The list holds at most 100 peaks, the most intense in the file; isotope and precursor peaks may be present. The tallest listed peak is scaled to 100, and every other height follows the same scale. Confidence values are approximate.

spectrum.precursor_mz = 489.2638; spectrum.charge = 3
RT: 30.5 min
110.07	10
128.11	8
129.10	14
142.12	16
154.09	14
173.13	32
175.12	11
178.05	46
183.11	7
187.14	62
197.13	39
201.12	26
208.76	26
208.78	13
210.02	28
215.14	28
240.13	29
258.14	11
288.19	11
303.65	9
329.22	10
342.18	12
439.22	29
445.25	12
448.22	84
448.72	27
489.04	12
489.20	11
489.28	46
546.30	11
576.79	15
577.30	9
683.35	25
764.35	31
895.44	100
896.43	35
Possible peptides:
1. ITVTGVPDHTGAAAR [confident]
Formula: C62H104N20O21
Theoretical neutral mass: 1464.7685 Da
Precursor mass error: +0.7 ppm
Explained intensity: 67%
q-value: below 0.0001
Organism: Amycolatopsis mediterranei
Order not shown by the fragments: I1-T2, T4-V6, P7-D8, G11-A14
Assigned peaks: 110.07 -> immonium H; 173.13 -> int(TV-CO); 175.12 -> y1; 183.11 -> int(TV-H2O); 187.14 -> a2; 197.13 -> b2-H2O; 201.12 -> int(TV); 215.14 -> b2; 240.13 -> int(VTG-H2O); 258.14 -> int(VTG); 342.18 -> y7 2+; 439.22 -> y9-H2O 2+; 445.25 -> y5; 448.22 -> y9 2+; 448.72 -> y9 2+ 13C; 546.30 -> y6; 576.79 -> y12 2+; 577.30 -> y12 2+ 13C; 683.35 -> y7; 895.44 -> y9; 896.43 -> y9 13C

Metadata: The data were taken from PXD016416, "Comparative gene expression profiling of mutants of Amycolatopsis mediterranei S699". This one is from Amycolatopsis mediterranei S699. Experimental condition: material: cells. Proteolytic enzyme: trypsin. Analysis was carried out on Q Exactive.